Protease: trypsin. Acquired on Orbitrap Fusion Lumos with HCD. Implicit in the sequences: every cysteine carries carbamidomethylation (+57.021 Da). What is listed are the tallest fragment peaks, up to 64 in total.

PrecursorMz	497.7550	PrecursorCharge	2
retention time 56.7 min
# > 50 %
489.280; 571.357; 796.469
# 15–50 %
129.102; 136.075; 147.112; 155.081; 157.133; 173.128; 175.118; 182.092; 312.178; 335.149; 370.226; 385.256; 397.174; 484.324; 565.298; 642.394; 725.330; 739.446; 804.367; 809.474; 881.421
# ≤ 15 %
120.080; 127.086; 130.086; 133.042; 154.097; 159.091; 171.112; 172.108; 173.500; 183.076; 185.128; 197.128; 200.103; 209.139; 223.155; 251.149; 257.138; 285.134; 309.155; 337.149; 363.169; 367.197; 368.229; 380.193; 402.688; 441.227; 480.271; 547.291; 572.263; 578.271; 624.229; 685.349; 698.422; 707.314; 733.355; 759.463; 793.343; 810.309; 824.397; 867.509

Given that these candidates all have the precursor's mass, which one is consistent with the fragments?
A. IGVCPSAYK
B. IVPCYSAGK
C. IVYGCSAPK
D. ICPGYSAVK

The answer is IGVCPSAYK, option A. The number of matched b and y ions is 7 for A, 2 for B, 2 for C and 2 for D.

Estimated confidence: 99%
Ion assignments:
- 147.112: y1
- 565.298: y5
- 725.330: y6
- 363.169: y6 2+
- 824.397: y7
- 881.421: y8
- 171.112: b2
- 129.102: y1-H2O
- 130.086: y1-NH3
- 547.291: y5-H2O
- 707.314: y6-H2O
- 133.042: Imm-C(cam)
- 136.075: Imm-Y
Probable second peptide in the scan: QAGPASVPLR, charge 2, m/z 498.29; its peaks: y1 175.118, b2 200.103, y3 385.256, y4 484.324, y5 571.357, y6 642.394, y7 739.446, y8 796.469, y9 867.509